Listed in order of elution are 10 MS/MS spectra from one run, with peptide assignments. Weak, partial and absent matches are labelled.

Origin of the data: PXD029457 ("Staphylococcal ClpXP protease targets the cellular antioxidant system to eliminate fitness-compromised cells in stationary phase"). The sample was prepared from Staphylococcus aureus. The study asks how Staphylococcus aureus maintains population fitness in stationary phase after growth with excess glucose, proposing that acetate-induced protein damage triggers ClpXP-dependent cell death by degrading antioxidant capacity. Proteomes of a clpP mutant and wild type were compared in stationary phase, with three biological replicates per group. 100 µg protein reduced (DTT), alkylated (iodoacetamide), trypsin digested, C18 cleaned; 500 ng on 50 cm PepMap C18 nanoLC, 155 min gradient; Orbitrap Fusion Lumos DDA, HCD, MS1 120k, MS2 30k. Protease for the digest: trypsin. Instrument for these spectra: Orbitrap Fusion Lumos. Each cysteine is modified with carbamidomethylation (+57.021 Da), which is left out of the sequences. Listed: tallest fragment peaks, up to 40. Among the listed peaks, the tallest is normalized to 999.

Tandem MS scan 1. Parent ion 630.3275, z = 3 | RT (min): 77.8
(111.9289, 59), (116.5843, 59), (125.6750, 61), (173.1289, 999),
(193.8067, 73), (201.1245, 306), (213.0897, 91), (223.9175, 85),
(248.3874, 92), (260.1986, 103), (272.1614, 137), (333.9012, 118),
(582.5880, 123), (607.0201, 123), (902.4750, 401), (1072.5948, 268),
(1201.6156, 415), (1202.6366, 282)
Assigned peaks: 260.1986 -> y2 +LK, 902.4750 -> y8, 1072.5948 -> y10 +GI, 1201.6156 -> y11 +E, 201.1245 -> b2 +SI, 272.1614 -> b3 +A, 173.1289 -> a2
Assignment: SIATSEVEGITGHFAELK
Match probability: 0.90
Modified residues: none | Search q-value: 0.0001

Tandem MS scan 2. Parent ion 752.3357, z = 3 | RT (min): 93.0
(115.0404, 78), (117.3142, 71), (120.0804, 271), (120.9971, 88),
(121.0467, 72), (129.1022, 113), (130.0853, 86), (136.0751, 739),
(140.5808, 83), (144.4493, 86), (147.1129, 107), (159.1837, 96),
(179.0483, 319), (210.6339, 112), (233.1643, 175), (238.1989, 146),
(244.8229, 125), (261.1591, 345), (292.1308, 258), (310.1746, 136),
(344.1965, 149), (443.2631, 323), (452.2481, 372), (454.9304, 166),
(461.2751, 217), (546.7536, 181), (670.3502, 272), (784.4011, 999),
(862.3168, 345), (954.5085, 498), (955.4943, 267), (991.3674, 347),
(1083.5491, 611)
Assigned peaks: 147.1129 -> y1 +K, 310.1746 -> y2 +Y, 452.2481 -> y4 +AA, 670.3502 -> y6 +FA, 784.4011 -> y7 +N, 954.5085 -> y9 +GI, 1083.5491 -> y10 +E, 862.3168 -> b10, 129.1022 -> y1-H2O, 130.0853 -> y1-NH3, 991.3674 -> b11-H2O, 120.0804 -> F immonium, 136.0751 -> Y immonium
Assignment: TGDGGSSQGDFYEGINFAAAYK
Match probability: 0.90
Modified residues: none | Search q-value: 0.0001 | Protein: Pyruvate dehydrogenase E1 component subunit alpha (pdhA, P60089) | Residues: 173-194

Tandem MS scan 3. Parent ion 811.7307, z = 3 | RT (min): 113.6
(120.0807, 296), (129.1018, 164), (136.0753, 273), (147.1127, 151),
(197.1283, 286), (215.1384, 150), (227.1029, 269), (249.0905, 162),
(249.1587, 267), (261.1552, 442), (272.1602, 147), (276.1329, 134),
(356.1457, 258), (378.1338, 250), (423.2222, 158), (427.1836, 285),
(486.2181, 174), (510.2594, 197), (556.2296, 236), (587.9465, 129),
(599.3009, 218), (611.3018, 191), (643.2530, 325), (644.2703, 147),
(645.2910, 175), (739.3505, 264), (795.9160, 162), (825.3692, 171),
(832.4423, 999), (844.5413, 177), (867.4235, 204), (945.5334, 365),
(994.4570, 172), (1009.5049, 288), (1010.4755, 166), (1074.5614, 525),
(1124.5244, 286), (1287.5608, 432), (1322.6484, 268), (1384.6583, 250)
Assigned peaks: 147.1127 -> y1 +K, 423.2222 -> y3 +FE, 510.2594 -> y4 +S, 611.3018 -> y5 +T, 739.3505 -> y6 +Q, 867.4235 -> y7 +Q, 1009.5049 -> y9 +AA, 1124.5244 -> y10 +D, 1287.5608 -> y11 +Y, 486.2181 -> b5, 599.3009 -> b6 +I, 129.1018 -> y1-H2O, 272.1602 -> ITG internal, 120.0807 -> F immonium, 136.0753 -> Y immonium
Assignment: SSDPVITGLFQYDAAQQTSFEK via the M+1 peak
Match probability: 0.99
Modified residues: none | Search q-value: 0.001 | Protein: Putative cysteine ligase BshC (bshC, Q99UT3) | Residues: 20-41

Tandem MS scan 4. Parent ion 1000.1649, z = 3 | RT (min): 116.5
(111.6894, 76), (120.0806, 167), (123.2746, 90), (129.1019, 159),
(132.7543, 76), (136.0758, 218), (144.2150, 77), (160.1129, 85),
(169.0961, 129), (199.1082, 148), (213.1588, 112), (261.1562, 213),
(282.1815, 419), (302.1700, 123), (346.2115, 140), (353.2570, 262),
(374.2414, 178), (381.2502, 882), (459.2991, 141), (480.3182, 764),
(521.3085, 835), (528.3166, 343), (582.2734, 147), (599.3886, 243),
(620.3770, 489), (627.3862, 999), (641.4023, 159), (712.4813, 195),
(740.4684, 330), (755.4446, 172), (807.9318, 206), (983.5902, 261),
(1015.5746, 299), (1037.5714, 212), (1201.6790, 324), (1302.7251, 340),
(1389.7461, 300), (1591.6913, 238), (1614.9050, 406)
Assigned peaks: 261.1562 -> y2 +NK, 374.2414 -> y3 +L, 521.3085 -> y4 +F, 1037.5714 -> y10, 129.1019 -> y1-H2O, 120.0806 -> F immonium, 136.0758 -> Y immonium
Assignment: KFPSNLEYVDSYTDSLTGVTTSAFLNK via the M+1 peak
Match probability: 0.60
Alternative assignments: other, 0.40

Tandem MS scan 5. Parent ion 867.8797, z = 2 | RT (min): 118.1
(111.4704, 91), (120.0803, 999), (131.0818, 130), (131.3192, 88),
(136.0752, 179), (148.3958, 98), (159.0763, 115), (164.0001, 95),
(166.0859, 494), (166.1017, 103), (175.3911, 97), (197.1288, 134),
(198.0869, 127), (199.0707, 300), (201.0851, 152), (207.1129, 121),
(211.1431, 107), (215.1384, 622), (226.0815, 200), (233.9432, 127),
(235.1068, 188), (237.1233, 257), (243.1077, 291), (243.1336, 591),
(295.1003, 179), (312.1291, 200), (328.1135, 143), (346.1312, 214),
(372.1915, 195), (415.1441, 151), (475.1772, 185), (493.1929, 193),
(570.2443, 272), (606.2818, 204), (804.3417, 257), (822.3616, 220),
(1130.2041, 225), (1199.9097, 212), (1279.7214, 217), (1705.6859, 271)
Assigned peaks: 166.0859 -> y1 +F, 237.1233 -> y2 +A, 243.1336 -> b2 +EL, 606.2818 -> b5 +FSE, 372.1915 -> b3-H2O, 804.3417 -> b7-H2O, 215.1384 -> a2, 131.0818 -> SA-CO internal, 159.0763 -> SA internal, 201.0851 -> AE internal, 207.1129 -> FS-CO internal, 235.1068 -> FS internal, 243.1077 -> NQ internal, 493.1929 -> FSEE internal, 120.0803 -> F immonium
Assignment: ELFSEESFAENQSAF
Match probability: 0.90
Modified residues: none | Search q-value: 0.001

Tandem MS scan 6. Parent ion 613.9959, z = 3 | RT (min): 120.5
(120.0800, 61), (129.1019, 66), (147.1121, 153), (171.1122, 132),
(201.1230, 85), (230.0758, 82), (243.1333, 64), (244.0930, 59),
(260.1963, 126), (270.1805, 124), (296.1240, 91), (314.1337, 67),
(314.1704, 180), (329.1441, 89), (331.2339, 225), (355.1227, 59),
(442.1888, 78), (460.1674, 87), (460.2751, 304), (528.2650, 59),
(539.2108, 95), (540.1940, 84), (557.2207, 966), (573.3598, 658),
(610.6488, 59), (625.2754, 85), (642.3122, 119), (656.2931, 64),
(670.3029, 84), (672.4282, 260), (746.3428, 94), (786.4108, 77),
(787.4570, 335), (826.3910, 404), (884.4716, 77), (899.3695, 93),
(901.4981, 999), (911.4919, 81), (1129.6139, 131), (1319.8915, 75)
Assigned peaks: 147.1121 -> y1 +K, 260.1963 -> y2 +I, 331.2339 -> y3 +A, 460.2751 -> y4 +E, 573.3598 -> y5 +I, 672.4282 -> y6 +V, 787.4570 -> y7 +D, 901.4981 -> y8 +N, 1129.6139 -> y10 +DI, 171.1122 -> b2 +LG, 270.1805 -> b3 +V, 826.3910 -> b8, 129.1019 -> y1-H2O, 884.4716 -> y8-NH3, 230.0758 -> ND internal, 243.1333 -> IE internal, 244.0930 -> QD internal, 296.1240 -> PSE-H2O internal, 314.1337 -> PSE internal, 314.1704 -> IEA internal, 329.1441 -> NDV internal, 460.1674 -> SEQD internal, 557.2207 -> PSEQD internal, 670.3029 -> PSEQDI internal
Assignment: LGVPSEQDINDVIEAIK
Match probability: 0.99
Modified residues: none | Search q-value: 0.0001

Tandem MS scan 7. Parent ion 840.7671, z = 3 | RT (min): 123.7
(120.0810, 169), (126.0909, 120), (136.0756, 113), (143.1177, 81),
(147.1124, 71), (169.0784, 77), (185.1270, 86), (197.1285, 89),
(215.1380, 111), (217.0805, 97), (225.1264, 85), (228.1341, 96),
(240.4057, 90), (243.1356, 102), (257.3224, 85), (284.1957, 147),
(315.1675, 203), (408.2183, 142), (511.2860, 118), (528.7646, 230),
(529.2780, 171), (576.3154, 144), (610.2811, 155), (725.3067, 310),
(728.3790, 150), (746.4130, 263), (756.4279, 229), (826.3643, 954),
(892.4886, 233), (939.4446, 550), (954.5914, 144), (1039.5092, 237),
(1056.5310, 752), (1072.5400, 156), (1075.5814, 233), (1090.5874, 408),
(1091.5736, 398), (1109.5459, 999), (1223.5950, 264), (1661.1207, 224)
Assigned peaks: 147.1124 -> y1 +K, 408.2183 -> y3 +NF, 610.2811 -> y5 +SD, 725.3067 -> y6 +D, 826.3643 -> y7 +T, 939.4446 -> y8 +L, 1109.5459 -> y10 +GL, 315.1675 -> b3 +SGK(ac), 756.4279 -> b7, 1056.5310 -> b10 +DNA, 528.7646 -> b10²⁺, 511.2860 -> b5-H2O, 1039.5092 -> b10-NH3, 576.3154 -> b11-H2O²⁺, 185.1270 -> AI internal, 197.1285 -> TL-H2O internal, 215.1380 -> TL internal, 217.0805 -> TD internal, 228.1341 -> GK(ac) internal, 243.1356 -> IE internal, 284.1957 -> IGL internal, 120.0810 -> F immonium, 126.0909 -> K(ac)-NH3 immonium, 143.1177 -> K(ac) immonium
Assignment: SGK(ac)TLNIDNAIEIGLLTDSDNFK
Match probability: 0.40
Alternative assignments: other, 0.60

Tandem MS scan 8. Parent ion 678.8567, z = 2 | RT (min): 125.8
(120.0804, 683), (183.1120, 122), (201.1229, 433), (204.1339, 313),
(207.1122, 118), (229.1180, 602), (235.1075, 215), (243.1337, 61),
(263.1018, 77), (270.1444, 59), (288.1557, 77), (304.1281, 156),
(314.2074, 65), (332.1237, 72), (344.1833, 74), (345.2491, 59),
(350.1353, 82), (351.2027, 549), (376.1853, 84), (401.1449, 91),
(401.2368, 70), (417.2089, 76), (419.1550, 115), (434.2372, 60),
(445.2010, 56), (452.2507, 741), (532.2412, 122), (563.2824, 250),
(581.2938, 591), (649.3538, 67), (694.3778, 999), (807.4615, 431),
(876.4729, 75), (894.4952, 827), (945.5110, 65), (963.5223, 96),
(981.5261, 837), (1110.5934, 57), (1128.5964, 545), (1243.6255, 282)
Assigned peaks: no ion series assigned
Assignment: no confident match

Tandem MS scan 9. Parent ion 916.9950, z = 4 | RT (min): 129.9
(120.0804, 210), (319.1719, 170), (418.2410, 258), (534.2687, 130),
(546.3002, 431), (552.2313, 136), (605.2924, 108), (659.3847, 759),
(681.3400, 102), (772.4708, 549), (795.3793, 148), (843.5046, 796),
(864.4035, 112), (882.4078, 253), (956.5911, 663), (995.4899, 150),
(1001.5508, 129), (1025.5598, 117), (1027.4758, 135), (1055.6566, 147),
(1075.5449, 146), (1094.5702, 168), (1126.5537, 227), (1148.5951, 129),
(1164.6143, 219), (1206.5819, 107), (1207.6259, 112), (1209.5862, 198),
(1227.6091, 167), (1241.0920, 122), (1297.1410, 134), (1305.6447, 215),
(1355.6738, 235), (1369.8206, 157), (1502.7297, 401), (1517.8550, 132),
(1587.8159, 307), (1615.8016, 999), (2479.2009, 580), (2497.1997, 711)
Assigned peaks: 319.1719 -> y3 +SGR, 418.2410 -> y4 +V, 546.3002 -> y5 +Q, 659.3847 -> y6 +L, 772.4708 -> y7 +I, 843.5046 -> y8 +A, 956.5911 -> y9 +L, 1055.6566 -> y10 +V, 1369.8206 -> y13 +NSL, 1025.5598 -> y19²⁺, 1027.4758 -> b10, 1126.5537 -> b11 +V, 1227.6091 -> b12 +T, 1502.7297 -> b15 +FAG, 1615.8016 -> b16 +I, 2497.1997 -> b24, 1305.6447 -> b25²⁺ +L, 1209.5862 -> b12-H2O, 605.2924 -> b12-H2O²⁺, 2479.2009 -> b24-H2O, 1297.1410 -> b25-NH3²⁺, 1587.8159 -> a16, 534.2687 -> PLGHE internal, 681.3400 -> PLGHEF internal, 120.0804 -> F immonium
Assignment: SVNRPGEETGVTFAGIPLGHEFNSLVLAILQVSGR
Match probability: 0.90
Modified residues: none | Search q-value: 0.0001 | Protein: Alkyl hydroperoxide reductase subunit F (ahpF, P66012) | Residues: 64-98

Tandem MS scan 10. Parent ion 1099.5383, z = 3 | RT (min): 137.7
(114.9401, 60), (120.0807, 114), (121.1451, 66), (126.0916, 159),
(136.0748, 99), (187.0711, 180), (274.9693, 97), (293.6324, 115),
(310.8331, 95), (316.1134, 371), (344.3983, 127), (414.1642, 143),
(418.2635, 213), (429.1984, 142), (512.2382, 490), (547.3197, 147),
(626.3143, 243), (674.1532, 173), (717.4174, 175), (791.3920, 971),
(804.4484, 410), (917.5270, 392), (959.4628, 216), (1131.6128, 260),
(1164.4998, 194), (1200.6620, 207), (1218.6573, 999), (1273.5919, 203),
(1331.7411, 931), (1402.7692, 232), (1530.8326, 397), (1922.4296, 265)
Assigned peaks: 418.2635 -> y4, 717.4174 -> y6 +K(ac)E, 804.4484 -> y7 +S, 917.5270 -> y8 +L, 1131.6128 -> y10 +DV, 1218.6573 -> y11 +S, 1331.7411 -> y12 +I, 1402.7692 -> y13 +A, 1530.8326 -> y14 +Q, 187.0711 -> b2 +DA, 316.1134 -> b3 +E, 429.1984 -> b4 +I, 1200.6620 -> y11-H2O, 512.2382 -> b5-H2O, 126.0916 -> K(ac)-NH3 immonium, 136.0748 -> Y immonium
Assignment: DAEITIYADGSDESDAIQAISDVLSK(ac)EGLTK
Match probability: 0.40
Alternative assignments: other, 0.60